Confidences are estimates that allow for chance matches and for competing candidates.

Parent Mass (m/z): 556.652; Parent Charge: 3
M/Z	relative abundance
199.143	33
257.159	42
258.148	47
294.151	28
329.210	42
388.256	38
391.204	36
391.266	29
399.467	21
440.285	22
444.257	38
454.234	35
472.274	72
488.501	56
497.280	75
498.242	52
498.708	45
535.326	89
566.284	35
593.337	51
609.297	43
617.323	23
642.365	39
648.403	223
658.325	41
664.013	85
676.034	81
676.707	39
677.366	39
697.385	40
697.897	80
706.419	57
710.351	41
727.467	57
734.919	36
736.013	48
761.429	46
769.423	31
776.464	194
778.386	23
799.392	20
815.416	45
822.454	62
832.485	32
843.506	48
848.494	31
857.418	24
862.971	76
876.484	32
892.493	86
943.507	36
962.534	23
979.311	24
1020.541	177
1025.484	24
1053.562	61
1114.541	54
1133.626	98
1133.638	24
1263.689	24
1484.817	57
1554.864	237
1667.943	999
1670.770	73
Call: IAGHLK(hib)DAQLFIQK
Conf.: 90%
Modifications: hydroxyisobutyrylation on K6
Calculated mass: 1666.9406 Da
Intensity explained: 54%
Order not shown by the fragments: A2-K6, D7-A8
Peaks accounted for: 388.256 y3, 535.326 y4, 648.403 y5, 776.464 y6, 962.534 y8, 1554.864 y13, 706.419 b6, 892.493 b8, 1020.541 b9, 1133.626 b10, 697.385 b12^2, 761.429 b13^2, 257.159 y2-H2O, 258.148 y2-NH3, 769.423 y13-NH3^2, 1263.689 b11-NH3, 1667.943 parent

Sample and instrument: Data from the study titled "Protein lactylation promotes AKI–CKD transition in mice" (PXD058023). The sample under study is from Mus musculus. Sample details: material: kidney. Digestion enzyme: trypsin. Instrument | timsTOF Pro. The software merged each recognised isotope cluster into one peak at charge 1.